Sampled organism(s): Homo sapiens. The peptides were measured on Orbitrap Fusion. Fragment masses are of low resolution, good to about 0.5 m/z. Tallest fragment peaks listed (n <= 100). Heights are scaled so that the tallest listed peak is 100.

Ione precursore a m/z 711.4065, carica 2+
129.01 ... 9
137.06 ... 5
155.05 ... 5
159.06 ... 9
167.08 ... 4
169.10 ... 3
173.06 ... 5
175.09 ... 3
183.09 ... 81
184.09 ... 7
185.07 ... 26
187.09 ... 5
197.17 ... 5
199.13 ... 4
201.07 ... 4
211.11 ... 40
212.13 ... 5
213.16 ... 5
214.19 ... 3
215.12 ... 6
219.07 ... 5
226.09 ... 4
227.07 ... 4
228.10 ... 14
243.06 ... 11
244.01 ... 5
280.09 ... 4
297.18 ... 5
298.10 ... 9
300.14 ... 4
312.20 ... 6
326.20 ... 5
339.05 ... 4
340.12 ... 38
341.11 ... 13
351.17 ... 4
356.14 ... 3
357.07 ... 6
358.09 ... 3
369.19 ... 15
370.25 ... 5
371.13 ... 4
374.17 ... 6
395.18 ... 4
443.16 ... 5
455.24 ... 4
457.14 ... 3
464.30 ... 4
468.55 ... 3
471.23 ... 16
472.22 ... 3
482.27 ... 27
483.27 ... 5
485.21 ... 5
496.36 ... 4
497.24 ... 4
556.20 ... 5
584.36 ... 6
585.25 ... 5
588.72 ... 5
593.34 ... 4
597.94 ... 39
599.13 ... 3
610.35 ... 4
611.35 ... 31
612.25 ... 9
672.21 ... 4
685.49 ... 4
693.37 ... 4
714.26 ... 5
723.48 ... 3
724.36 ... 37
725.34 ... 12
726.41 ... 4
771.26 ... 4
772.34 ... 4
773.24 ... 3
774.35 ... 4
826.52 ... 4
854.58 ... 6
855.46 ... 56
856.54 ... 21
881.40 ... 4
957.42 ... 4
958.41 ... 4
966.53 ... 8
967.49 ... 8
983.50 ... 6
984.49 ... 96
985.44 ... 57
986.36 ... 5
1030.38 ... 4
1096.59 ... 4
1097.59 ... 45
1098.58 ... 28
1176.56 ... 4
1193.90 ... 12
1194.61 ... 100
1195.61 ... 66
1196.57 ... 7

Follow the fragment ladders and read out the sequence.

Precursor: m/z 711.4065; charge: 2+; neutral mass: 1420.798 Da.

Series: y; read from: C-terminus; start: water plus a proton (19.018):
y? 185.07: +166.05 = a gap (residues unknown)
y? 298.10: +113.03 = L/I
y? 369.19: +71.09 = A
y? 482.27: +113.08 = L/I
y? 611.35: +129.08 = E
y? 724.36: +113.01 = L/I
y? 855.46: +131.10 = M
y? 984.49: +129.03 = E
y? 1097.59: +113.10 = L/I
y? 1194.61: +97.02 = P
Last y ion to MH+: 227.20 = a gap, perhaps A + R, or K/Q + V, or L/I + N

Reading from the N-terminal end, the b series starts at a proton (1.007):
b? 129.01: +128.00 = a gap, perhaps K/Q, or A + G
b? 228.10: +99.09 = V

Result: <gap 128.00>VPLEMLELAL<gap 166.05>, incomplete where a mass is shown. L stands for leucine or isoleucine, which have the same mass.

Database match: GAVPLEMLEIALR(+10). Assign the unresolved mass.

128.00 Da is GA, whose residues add up to 128.059.
166.05 Da is R(+10), whose residues add up to 166.109.
The whole peptide comes to 1420.799 Da, against 1420.798 measured.

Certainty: firm
Identified fragments: 185.07 [y1]; 298.10 [y2]; 369.19 [y3]; 482.27 [y4]; 611.35 [y5]; 724.36 [y6]; 855.46 [y7]; 984.49 [y8]; 1097.59 [y9]; 1194.61 [y10]; 597.94 [y10²⁺]; 129.01 [b2]; 228.10 [b3]; 167.08 [y1-H2O]; 351.17 [y3-H2O]; 464.30 [y4-H2O]; 593.34 [y5-H2O]; 966.53 [y8-H2O]; 967.49 [y8-NH3]; 1176.56 [y10-H2O]; 297.18 [a4]; 1096.59 [a11]; 370.25 [y3 iso1]; 483.27 [y4 iso1]; 612.25 [y5 iso1]; 725.34 [y6 iso1]; 856.54 [y7 iso1]; 985.44 [y8 iso1]; 1098.58 [y9 iso1]; 1195.61 [y10 iso1]